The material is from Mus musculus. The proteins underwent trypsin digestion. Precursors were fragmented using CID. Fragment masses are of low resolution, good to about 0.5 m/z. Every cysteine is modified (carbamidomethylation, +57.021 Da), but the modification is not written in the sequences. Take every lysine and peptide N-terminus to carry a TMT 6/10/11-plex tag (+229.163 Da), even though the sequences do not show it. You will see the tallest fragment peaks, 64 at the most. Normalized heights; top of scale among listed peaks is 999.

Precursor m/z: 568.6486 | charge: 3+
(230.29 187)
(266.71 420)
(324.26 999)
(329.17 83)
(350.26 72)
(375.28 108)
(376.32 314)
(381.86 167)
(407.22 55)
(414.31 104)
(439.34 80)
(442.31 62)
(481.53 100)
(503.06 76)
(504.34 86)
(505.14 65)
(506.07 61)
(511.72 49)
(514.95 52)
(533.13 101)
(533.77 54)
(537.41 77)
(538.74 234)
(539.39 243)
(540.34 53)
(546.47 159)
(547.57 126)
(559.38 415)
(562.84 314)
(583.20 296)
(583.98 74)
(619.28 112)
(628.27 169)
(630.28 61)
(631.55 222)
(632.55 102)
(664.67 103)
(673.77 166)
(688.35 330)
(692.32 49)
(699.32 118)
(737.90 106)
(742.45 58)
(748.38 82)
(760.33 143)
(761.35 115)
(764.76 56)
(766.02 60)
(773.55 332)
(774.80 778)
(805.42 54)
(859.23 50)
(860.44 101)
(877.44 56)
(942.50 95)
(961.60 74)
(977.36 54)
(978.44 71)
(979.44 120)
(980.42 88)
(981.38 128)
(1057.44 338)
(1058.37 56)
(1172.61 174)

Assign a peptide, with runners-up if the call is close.
VIGENAEDDRK
ID confidence: 99%
Next best: none

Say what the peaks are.
266.71: y2++
324.26: y3++
329.17: b1
376.32: y1
381.86: y4++
407.22: b6++
414.31: a2
442.31: b2
538.74: y7++
562.84: p-H2O+++
628.27: b4
630.28: y3-NH3
664.67: b10++
688.35: y10++
742.45: b5
942.50: b7
1057.44: b8
1058.37: b8 M+1
1172.61: b9

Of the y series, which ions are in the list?
y1, y2, y3, y4, y7 and y10.

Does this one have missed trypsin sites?
1; cleavage was missed after R10.

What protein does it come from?
Valine--tRNA ligase, mitochondrial (Vars2, Q3U2A8), residues 538 to 548.

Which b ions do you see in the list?
b1, b2, b4, b5, b6, b7, b8, b9 and b10.